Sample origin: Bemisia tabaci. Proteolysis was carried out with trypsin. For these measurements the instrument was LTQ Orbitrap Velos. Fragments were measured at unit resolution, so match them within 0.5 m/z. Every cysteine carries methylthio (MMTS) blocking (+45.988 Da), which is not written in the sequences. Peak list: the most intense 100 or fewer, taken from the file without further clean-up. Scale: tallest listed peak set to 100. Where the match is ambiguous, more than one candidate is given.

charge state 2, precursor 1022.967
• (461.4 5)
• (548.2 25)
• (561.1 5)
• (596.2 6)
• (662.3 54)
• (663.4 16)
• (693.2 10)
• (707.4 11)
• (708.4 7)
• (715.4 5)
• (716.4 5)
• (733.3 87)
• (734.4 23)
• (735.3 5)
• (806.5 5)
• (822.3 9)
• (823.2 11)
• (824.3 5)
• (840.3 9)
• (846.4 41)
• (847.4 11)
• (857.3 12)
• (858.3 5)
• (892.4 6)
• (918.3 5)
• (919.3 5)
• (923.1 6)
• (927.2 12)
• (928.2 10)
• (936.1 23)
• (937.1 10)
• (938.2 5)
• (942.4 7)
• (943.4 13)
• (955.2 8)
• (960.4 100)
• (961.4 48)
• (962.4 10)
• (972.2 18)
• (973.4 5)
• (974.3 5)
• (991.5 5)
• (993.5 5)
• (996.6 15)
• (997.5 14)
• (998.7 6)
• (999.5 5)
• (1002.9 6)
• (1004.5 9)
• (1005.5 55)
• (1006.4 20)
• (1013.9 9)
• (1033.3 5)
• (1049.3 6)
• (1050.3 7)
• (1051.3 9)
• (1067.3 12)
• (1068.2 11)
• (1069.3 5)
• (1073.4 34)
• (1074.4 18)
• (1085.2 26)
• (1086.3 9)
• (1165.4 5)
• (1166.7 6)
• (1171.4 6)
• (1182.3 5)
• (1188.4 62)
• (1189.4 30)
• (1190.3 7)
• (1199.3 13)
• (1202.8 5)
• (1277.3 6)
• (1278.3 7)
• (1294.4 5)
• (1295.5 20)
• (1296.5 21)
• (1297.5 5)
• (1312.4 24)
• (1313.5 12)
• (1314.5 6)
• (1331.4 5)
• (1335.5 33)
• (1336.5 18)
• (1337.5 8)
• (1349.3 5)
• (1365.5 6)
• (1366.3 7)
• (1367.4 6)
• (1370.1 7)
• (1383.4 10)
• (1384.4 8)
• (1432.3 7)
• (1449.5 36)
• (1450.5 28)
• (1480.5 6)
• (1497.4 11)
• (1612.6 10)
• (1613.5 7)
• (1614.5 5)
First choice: SSSGNYNFDINLANSQTGR
Certainty: 99%
Modified residues: none
Calculated mass: 2043.9246 Da
Matched intensity: 69%
Species: Bemisia tabaci
Order not shown by the fragments: G4-N5, S15-R19
Peaks accounted for:
548.2: y5
596.2: b6
662.3: y6
663.4: y6 M+1
693.2: b7-NH3
733.3: y7
734.4: y7 M+1
840.3: b8-NH3
846.4: y8
847.4: y8 M+1
857.3: b8
858.3: b8 M+1
892.4: y16²⁺
936.1: y17²⁺
942.4: y9-H2O
943.4: y9-NH3
955.2: b9-NH3
960.4: y9
961.4: y9 M+1
972.2: b9
973.4: b9 M+1
1013.9: prec-H2O²⁺
1067.3: b10-H2O
1073.4: y10
1074.4: y10 M+1
1085.2: b10
1086.3: b10 M+1
1182.3: b11-NH3
1188.4: y11
1189.4: y11 M+1
1199.3: b11
1294.4: b12-H2O
1295.5: b12-NH3
1312.4: b12
1313.5: b12 M+1
1335.5: y12
1336.5: y12 M+1
1365.5: b13-H2O
1366.3: b13-NH3
1367.4: b13-NH3 M+1
1383.4: b13
1384.4: b13 M+1
1449.5: y13
1450.5: y13 M+1
1480.5: b14-NH3
1497.4: b14
1612.6: y14
1613.5: y14 M+1